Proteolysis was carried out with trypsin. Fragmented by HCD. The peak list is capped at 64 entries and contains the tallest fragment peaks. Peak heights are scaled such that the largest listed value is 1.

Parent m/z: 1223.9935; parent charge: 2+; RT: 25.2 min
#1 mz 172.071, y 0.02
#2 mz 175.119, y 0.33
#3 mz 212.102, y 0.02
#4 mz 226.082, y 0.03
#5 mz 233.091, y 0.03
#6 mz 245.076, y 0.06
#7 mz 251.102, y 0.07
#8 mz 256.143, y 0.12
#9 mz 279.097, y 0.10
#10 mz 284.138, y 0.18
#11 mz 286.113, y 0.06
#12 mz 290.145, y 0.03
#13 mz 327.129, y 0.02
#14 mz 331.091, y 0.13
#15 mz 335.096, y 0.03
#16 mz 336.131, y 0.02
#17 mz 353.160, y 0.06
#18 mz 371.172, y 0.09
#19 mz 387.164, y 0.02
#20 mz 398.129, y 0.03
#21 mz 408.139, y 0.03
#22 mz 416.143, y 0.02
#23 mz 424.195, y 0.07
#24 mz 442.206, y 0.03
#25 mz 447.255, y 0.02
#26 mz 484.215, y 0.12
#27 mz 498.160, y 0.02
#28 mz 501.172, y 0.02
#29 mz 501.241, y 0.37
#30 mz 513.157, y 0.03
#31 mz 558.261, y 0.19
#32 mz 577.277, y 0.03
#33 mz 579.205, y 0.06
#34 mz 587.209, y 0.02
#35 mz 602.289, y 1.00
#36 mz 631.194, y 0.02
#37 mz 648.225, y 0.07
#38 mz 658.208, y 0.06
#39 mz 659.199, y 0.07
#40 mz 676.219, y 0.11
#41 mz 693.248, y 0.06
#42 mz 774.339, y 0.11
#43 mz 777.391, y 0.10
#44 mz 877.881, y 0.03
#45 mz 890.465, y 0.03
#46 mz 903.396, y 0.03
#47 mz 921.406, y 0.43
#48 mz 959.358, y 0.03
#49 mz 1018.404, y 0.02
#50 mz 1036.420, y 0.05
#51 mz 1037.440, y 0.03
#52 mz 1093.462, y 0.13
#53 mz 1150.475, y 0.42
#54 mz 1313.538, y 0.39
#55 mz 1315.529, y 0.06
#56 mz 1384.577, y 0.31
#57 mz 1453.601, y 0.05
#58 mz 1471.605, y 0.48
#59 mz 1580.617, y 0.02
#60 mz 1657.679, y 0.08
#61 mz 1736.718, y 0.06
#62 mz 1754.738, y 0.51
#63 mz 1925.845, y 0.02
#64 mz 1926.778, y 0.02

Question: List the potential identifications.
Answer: YDENGNPWSAYGGDFGDTPNDR - 99%

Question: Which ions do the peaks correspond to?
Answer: 175.119 (y1 +R), 290.145 (y2 +D), 501.241 (y4 +PN), 602.289 (y5 +T), 774.339 (y7 +GD), 921.406 (y8 +F), 1093.462 (y10 +GD), 1150.475 (y11 +G), 1313.538 (y12 +Y), 1384.577 (y13 +A), 1471.605 (y14 +S), 1657.679 (y15 +W), 1754.738 (y16 +P), 877.881 (y16²⁺), 279.097 (b2 +YD), 408.139 (b3 +E), 579.205 (b5 +NG), 693.248 (b6 +N), 387.164 (y3-NH3), 484.215 (y4-NH3), 903.396 (y8-H2O), 1453.601 (y14-H2O), 1736.718 (y16-H2O), 676.219 (b6-NH3), 959.358 (b8-NH3), 251.102 (a2), 172.071 (internal-NG), 212.102 (internal-NP), 245.076 (internal-DE), 256.143 (internal-PW-CO), 284.138 (internal-PW), 286.113 (internal-NGN), 327.129 (internal-PND), 353.160 (internal-PWS-H2O), 371.172 (internal-PWS), 416.143 (internal-DENG), 442.206 (internal-PWSA)